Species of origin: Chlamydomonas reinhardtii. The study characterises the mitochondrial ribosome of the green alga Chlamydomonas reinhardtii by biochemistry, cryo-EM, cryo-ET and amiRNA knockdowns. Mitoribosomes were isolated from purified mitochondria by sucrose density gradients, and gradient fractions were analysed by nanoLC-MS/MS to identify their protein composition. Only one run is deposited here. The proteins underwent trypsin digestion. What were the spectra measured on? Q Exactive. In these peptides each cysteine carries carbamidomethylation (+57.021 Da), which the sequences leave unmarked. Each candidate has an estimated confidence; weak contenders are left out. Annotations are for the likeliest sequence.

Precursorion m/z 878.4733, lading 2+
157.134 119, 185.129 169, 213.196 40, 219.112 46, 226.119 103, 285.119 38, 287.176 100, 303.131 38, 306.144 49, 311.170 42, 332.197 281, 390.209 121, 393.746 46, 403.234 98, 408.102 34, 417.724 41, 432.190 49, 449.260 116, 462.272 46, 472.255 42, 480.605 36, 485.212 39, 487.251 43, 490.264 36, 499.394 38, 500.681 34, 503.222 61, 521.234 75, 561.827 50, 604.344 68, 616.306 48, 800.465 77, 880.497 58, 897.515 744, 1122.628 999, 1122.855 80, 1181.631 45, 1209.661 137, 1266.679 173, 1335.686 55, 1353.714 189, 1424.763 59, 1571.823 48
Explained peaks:
- y4, 390.209
- y6, 604.344
- y8, 800.465
- y9, 897.515
- y9^2+, 449.260
- y11, 1122.628
- y12, 1209.661
- y13, 1266.679
- y14, 1353.714
- y15, 1424.763
- y16, 1571.823
- b2, 185.129
- b3, 332.197
- b4, 403.234
- b5, 490.264
- y9-17, 880.497
- b5-18, 472.255
- b7-18, 616.306
- a2, 157.134
- a5, 462.272
- int. FA, 219.112
- int. PQ, 226.119
- int. ASGS, 303.131
- int. FAS, 306.144
First choice: AIFASGSPQPPVTLASGR
Estimated confidence: high
Formula: C78H126N22O24
Monoisotopic mass: 1754.9315 Da
Mass error: +0.3 ppm
Explained intensity: 80%
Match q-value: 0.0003
Species: Chlamydomonas reinhardtii
Order taken from the database: A1-I2, P8-Q9, P11-V12, T13-L14, A15-R18